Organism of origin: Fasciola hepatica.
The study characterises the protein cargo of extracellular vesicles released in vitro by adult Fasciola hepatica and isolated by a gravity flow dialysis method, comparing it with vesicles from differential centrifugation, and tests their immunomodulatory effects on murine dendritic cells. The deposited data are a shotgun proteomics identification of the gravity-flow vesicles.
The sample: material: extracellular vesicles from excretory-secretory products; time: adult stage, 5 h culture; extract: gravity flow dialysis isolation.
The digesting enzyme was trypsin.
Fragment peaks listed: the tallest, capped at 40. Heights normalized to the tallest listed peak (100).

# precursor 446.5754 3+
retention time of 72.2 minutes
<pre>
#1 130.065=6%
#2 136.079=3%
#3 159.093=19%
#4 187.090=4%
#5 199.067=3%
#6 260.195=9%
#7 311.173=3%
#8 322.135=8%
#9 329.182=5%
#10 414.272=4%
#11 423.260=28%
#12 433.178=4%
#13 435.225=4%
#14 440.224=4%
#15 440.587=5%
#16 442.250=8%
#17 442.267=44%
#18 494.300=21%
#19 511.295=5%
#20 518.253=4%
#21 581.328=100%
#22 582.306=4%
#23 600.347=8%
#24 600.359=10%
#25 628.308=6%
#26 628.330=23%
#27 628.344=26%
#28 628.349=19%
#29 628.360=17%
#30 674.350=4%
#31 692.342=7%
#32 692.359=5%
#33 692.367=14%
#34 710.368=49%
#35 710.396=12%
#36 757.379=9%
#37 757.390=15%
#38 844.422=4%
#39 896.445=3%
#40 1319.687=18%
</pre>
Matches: {"KAELWESAYIK": "99%"}
PTMs: none; Chemical formula: C63H96N14O18; Calculated monoisotopic mass: 1336.7027 Da; Intensity explained: 65%; Backbone bonds with an ion: 7 of 10; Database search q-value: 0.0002; Observed mass: 1336.704 Da; Order not shown by the fragments: K1-E3, I10-K11
Identified fragments:
159.093,W immonium
260.195,y(2)
311.173,b(3)-H2O
329.182,b(3)
414.272,a(4)
423.260,y(3)
435.225,int SAYI
440.224,y(7)-NH3++
442.267,b(4)
494.300,y(4)
581.328,y(5)
600.347,a(5)
628.344,b(5)
692.359,y(6)-H2O
710.368,y(6)
757.390,b(6)
844.422,b(7)
896.445,y(7)